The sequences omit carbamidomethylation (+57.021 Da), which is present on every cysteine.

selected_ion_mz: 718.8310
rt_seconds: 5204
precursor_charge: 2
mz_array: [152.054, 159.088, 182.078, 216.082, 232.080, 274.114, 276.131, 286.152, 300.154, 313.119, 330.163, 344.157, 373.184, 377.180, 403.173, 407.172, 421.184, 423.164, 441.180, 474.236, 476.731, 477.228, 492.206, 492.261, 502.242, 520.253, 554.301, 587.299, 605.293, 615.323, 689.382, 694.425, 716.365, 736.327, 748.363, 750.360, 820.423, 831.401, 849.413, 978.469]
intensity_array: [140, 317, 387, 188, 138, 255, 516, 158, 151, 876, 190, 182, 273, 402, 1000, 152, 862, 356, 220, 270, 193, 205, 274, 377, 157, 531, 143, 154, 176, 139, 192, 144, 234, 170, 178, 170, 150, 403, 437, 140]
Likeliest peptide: FSWVLDTFQMY
Estimated confidence: very strong, 99%
Modifications: none
Molecular formula: C70H93N13O18S
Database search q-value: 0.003
Taxon: Pseudomonas phage
Measured neutral mass: 1435.647 Da
Ions assigned: 182.078 (y1); 313.119 (y2); 441.180 (y3); 421.184 (b3); 520.253 (b4); 748.363 (b6); 849.413 (b7); 423.164 (y3-18); 403.173 (b3-18); 502.242 (b4-18); 615.323 (b5-18); 831.401 (b7-18); 978.469 (b8-18); 492.261 (a4); 276.131 (int(FQ)); 286.152 (int(WV)); 330.163 (int(LDT)); 373.184 (int(SWV)); 377.180 (int(TFQ)); 407.172 (int(FQM)); 477.228 (int(LDTF)); 492.206 (int(DTFQ))

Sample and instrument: Material from Pseudomonas phage LUZ19 was analysed. SDT buffer lysis (SDS, DTT, 95°C), FASP trypsin digestion; nanoLC on Acclaim PepMap C18 (100 min gradient) with Impact II QTOF, CaptiveSpray nanoBooster, data-dependent CID MS/MS. The digestion used trypsin. The measurements were made on impact II.